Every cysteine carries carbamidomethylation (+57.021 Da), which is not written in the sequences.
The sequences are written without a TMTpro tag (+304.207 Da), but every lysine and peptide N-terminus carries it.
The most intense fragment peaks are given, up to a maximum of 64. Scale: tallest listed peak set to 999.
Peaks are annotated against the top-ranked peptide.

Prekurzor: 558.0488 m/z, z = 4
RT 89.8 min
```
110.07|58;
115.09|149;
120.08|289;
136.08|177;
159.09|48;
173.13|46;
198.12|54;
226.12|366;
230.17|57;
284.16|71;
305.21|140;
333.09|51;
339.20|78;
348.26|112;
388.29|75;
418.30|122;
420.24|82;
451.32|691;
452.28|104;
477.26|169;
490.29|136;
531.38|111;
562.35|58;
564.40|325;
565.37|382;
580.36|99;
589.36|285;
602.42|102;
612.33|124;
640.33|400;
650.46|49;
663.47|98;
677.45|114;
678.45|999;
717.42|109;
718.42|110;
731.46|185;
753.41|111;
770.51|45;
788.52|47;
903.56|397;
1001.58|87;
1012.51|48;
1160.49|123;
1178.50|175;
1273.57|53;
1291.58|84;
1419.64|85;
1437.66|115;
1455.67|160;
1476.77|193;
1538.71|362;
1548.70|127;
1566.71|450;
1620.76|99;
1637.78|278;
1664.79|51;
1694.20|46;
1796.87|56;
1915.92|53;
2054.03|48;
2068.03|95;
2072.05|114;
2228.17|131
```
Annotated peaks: 451.32 is y1 +K, 564.40 is y2 +L, 663.47 is y3 +V, 1476.77 is y10, 420.24 is b1 +D, 477.26 is b2 +G, 640.33 is b3 +Y, 753.41 is b4 +I, 1178.50 is b8, 1291.58 is b9 +L, 1566.71 is b11 +FQ, 1160.49 is b8-H2O, 1273.57 is b9-H2O, 1548.70 is b11-H2O, 612.33 is a3, 1538.71 is a11, 120.08 is immonium F, 136.08 is immonium Y, 305.21 is intact tag
Potential peptides:
- DGYISNGELFQVLK with a calcium ion in place of two protons (+37.947 Da); the site is not settled, very likely
Measured neutral mass: 2228.166 Da

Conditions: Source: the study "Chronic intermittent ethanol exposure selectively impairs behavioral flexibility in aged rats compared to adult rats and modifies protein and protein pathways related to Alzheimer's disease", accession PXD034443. The sample originates from Rattus norvegicus. Recorded for this sample: material: hippocampus; time: aged (70 weeks old at start); tmt mix: ethanol gavage and water gavage rats; fraction: 6. Digested with trypsin. Which instrument? Q Exactive HF.